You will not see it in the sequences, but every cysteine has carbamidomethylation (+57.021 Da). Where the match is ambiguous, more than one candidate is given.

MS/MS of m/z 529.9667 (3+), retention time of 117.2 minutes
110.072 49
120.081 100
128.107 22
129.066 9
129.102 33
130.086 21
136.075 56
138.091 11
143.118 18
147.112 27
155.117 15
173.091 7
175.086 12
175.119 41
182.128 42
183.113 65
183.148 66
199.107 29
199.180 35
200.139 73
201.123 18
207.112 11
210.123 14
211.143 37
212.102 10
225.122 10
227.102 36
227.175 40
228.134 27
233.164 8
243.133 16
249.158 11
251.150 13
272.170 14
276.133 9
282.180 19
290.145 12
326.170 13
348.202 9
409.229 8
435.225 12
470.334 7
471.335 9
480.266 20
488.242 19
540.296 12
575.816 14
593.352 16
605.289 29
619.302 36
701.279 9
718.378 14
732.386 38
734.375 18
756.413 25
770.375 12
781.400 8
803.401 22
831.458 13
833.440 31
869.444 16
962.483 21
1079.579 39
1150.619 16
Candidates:
1. QVPIAPLHLSLEDR (confidence 99%)
Elemental formula: C71H118N20O21 | Precursor mass error: +0.1 ppm | Matched intensity: 28% | Observed mass: 1586.878 Da | Order not fixed by the main ion series: Q1-V2, P3-I4, P6-L7, S10-E12
Peak annotations:
175.119  y_1
290.145  y_2
619.302  y_5
732.386  y_6
869.444  y_7
435.225  y_7^2
1079.579  y_9
540.296  y_9^2
1150.619  y_10
575.816  y_10^2
228.134  b_2
210.123  b_2-H2O
200.139  a_2
282.180  internal-PIA
348.202  internal-PLH
110.072  H immonium

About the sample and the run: Taxonomy: Mus musculus. Protease used: trypsin. The measurements used Q Exactive Plus as the mass spectrometer and HCD for fragmentation.